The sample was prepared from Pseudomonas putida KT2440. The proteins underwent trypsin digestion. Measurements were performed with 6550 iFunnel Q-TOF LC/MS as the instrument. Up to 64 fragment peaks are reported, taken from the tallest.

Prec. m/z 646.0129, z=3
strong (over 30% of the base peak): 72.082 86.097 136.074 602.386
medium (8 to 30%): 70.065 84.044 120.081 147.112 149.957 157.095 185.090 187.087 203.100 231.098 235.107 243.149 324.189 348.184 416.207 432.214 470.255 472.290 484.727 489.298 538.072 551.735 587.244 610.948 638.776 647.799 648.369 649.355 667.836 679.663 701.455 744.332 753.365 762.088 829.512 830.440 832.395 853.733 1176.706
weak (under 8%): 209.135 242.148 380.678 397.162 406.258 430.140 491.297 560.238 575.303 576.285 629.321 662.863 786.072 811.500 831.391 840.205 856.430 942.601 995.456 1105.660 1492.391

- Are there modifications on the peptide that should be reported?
  Nope.

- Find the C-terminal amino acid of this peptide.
  Lysine [K].

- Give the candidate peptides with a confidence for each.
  {"TEMDALVAYLQVLGTAIK": 0.99}

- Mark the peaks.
  147.112: y1 | 489.298: y5 | 602.386: y6 | 701.455: y7 | 829.512: y8 | 942.601: y9 | 1105.660: y10 | 1176.706: y11 | 231.098: b2 | 831.391: b8 | 811.500: y8-H2O | 406.258: y8-H2O++ | 203.100: a2 | 235.107: internal-AY | 242.148: internal-LQ | 72.082: immonium V | 84.044: immonium E-H2O | 86.097: immonium L/I | 136.074: immonium Y

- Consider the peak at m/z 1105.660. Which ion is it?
  m/z 1105.660, ion y10, the last 10 residues (YLQVLGTAIK), charge 1+.

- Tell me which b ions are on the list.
  b2 and b8.

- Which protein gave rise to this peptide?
  Cytochrome c oxidase subunit, cbb3-type (ccoO-I, Q88F48), residues 182 to 199.